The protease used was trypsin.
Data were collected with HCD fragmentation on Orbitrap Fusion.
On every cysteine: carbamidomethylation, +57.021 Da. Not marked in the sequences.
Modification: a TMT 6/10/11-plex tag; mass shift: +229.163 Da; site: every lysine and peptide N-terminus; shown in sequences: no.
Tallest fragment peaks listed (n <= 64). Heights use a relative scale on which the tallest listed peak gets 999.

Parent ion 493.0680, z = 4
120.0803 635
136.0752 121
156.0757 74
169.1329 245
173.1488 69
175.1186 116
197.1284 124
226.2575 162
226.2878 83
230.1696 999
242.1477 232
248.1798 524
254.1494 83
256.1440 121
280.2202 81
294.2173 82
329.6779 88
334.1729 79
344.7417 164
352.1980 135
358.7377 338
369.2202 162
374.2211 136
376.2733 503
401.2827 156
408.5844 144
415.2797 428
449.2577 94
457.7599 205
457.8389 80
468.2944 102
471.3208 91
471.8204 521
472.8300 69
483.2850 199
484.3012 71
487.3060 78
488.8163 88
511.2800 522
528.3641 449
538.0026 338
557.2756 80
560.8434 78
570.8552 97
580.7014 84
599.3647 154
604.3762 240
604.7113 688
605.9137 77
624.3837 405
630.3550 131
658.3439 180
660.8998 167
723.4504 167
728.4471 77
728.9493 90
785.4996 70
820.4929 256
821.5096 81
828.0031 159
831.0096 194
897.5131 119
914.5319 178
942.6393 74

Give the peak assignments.
  376.2733 y1 +K
  914.5319 y6
  570.8552 y8++ +LL
  294.2173 b1++ +K
  358.7377 b2++ +E
  415.2797 b3++ +L
  942.6393 b4 +L
  471.8204 b4++
  528.3641 b5++ +L
  897.5131 y6-NH3
  449.2577 y6-NH3++
  488.8163 prec-NH3++++
  230.1696 intact tag

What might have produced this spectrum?
KELLLPGNNRK (very strong, 99%)

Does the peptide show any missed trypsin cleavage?
2, C-terminal to K1 and R10.